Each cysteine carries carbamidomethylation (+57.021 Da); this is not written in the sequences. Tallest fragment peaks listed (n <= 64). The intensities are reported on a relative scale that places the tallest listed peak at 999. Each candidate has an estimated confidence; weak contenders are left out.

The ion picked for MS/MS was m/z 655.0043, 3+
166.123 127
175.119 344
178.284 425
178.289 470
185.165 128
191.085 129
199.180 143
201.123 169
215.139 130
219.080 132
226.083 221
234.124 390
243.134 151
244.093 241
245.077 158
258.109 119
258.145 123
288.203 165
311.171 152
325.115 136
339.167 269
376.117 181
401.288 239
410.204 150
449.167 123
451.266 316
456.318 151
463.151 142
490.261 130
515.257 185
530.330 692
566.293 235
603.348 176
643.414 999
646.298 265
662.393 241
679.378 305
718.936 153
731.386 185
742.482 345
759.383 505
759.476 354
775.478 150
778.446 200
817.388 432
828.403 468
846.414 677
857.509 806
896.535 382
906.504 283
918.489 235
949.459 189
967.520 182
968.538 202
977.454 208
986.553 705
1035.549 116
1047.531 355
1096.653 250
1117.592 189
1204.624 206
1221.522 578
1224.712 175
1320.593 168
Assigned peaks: y1+ +R 175.119 | y2+ +L 288.203 | y3+ +I 401.288 | y4+ +E 530.330 | y5+ +L 643.414 | y6+ +V 742.482 | y7+ +D 857.509 | y8+ +E 986.553 | y9+ +M 1117.592 | y10+ +S 1204.624 | b5+ 515.257 | b6+ +M 646.298 | b7+ +L 759.383 | b8+ +S 846.414 | b9+ +M 977.454 | b11+ +ED 1221.522 | b12+ +V 1320.593 | y8-H2O+ 968.538 | b8-H2O+ 828.403 | a7+ 731.386 | a9+ 949.459 | internal SM-CO 191.085 | internal LS 201.123 | internal LE-CO 215.139 | internal SM 219.080 | internal LE 243.134 | internal ED 245.077 | internal MED 376.117 | internal SMED 463.151
ID: VSRGDMLSMEDVLEILR, 99%
Molecular formula: C82H143N23O28S2
Mass error: -0.2 ppm
Protein: Septum site-determining protein MinD (minD, P0AEZ5)
Protein positions: 188-204
Observed mass: 1961.991 Da
Stretches of unproven order: V1-D5

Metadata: This one is from Escherichia coli. Sample conditions: run type: fraction series; strain: K12; material: affinity pull-down eluate from cell lysate; genotype: SPA-tagged yacL; treatment: anti-FLAG pull-down, bait YacL; extract: sulfo-SDA crosslinked tryptic peptides, peptide size exclusion fraction; fraction: SEC fraction 08. The protein sample was treated with trypsin for digestion. MS/MS acquired on Orbitrap Fusion Lumos.